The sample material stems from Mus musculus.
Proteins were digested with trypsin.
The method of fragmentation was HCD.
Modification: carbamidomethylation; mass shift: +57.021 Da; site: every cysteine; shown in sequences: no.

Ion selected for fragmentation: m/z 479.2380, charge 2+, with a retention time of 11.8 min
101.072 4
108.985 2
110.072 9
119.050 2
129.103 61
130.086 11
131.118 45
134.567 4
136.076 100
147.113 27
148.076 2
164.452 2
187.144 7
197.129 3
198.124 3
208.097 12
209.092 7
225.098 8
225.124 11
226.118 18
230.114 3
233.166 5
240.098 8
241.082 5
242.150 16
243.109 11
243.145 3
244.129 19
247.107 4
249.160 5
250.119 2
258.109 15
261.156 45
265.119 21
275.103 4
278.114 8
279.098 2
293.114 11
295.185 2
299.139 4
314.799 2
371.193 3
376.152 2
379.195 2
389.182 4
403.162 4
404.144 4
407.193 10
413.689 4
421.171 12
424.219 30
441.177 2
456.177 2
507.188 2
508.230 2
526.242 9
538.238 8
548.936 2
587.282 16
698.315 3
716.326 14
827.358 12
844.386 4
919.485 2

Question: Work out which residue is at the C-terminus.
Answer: Lysine, written K.

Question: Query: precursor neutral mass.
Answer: The value is 956.461 Da, the product of (m/z − 1.00728) and 2.

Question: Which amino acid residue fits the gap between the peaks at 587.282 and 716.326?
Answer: It works out to 129.044, which fits glutamate (E) (residue mass 129.043).

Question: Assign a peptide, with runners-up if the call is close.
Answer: IQEYYNK
Assignment confidence: 99%
Alternative assignments: none close

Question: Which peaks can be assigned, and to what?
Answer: imm(Q) (101.072); y(1)-H2O (129.103); y(1)-NH3 (130.086); imm(Y) (136.076); y(1) (147.113); b(2)-NH3 (225.124); QE-CO internal (230.114); QE-H2O internal (240.098); b(2) (242.150); y(2)-H2O (243.145); y(2)-NH3 (244.129); YN-CO internal (250.119); QE internal (258.109); y(2) (261.156); EY-CO internal (265.119); EY-H2O internal (275.103); YN internal (278.114); EY internal (293.114); b(3) (371.193); QEY-H2O internal (403.162); y(3)-NH3 (407.193); y(6)-H2O²⁺ (413.689); QEY internal (421.171); y(3) (424.219); YYN internal (441.177); EYY internal (456.177); y(4) (587.282); y(5)-H2O (698.315); y(5) (716.326); y(6)-NH3 (827.358); y(6) (844.386)

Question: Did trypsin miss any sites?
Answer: It has none.

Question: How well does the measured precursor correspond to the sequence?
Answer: The error is +1.1 ppm, given a calculated m/z of 479.2374.

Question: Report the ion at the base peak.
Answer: m/z 136.076 is labelled imm(Y), which refers to the immonium ion of tyrosine.

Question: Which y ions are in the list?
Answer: y1, y2, y3, y4, y5 and y6.